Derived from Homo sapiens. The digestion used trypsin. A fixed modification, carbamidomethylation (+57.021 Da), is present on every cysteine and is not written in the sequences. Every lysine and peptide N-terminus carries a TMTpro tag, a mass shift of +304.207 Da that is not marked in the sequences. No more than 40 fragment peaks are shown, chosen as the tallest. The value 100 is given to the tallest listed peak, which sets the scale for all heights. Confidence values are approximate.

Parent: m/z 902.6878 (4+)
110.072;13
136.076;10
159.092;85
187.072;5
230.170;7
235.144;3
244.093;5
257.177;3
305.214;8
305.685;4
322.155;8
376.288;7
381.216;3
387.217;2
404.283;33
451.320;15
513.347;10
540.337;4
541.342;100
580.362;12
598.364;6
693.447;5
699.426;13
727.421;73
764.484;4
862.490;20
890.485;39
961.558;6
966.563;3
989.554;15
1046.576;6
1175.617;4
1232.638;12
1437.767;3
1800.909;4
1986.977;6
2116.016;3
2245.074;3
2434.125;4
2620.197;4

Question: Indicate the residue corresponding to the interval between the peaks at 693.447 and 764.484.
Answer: The peaks are 71.037 apart, matching alanine (A) with residue mass 71.037.

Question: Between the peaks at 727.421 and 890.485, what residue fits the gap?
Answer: A gap of 163.064 fits tyrosine (Y), residue mass 163.063.

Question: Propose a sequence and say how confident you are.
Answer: VHWYVGEGMEEGEFSEAREDMAALEK
Confidence in the match: secure

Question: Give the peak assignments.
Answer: 451.320 is y1, 580.362 is y2, 693.447 is y3, 764.484 is y4, 966.563 is y6, 1437.767 is y10, 1800.909 is y13, 1986.977 is y15, 2116.016 is y16, 2245.074 is y17, 404.283 is b1, 541.342 is b2, 727.421 is b3, 890.485 is b4, 989.554 is b5, 1046.576 is b6, 1175.617 is b7, 1232.638 is b8, 376.288 is a1, 513.347 is a2, 699.426 is a3, 862.490 is a4, 961.558 is a5, 187.072 is int(GE), 244.093 is int(GEG), 110.072 is imm H, 136.076 is imm Y, 159.092 is imm W, 305.214 is whole tag

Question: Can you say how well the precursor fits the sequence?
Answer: From the calculated m/z, 902.6887, an error of -1.0 ppm follows.

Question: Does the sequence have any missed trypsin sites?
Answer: 1 altogether: after R18.

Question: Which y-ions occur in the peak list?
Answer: y1, y2, y3, y4, y6, y10, y13, y15, y16 and y17.